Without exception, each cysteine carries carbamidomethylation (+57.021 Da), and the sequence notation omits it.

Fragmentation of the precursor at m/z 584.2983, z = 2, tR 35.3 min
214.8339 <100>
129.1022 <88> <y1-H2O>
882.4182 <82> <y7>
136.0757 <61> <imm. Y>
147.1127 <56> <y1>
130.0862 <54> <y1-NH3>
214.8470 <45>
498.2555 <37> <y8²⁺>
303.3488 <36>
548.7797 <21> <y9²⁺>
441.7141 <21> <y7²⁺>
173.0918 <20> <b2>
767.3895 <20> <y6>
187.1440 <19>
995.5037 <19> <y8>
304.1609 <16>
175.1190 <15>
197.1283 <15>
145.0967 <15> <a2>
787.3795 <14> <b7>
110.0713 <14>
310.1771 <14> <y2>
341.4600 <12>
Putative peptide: ATLDKEEAYK
Assignment confidence: 99%
Lower-ranked matches: none in contention
Calculated mass: 1166.5819 Da
Precursor mass error: +0.1 ppm
Share of listed intensity explained: 66%
Bond coverage: 7 of 9
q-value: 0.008

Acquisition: Recorded for this sample: organism: microbial mat metagenome (Epsilon- and Gammaproteobacteria); material: filamentous microbial biofilm; setting: shallow-water marine gas vent, about 3 m depth; extract: total protein, Laemmli buffer and urea, in-gel trypsin digest; method: label-free nanoLC-MS/MS, C18, Q Exactive HF, data-dependent acquisition. The proteins were cleaved with trypsin.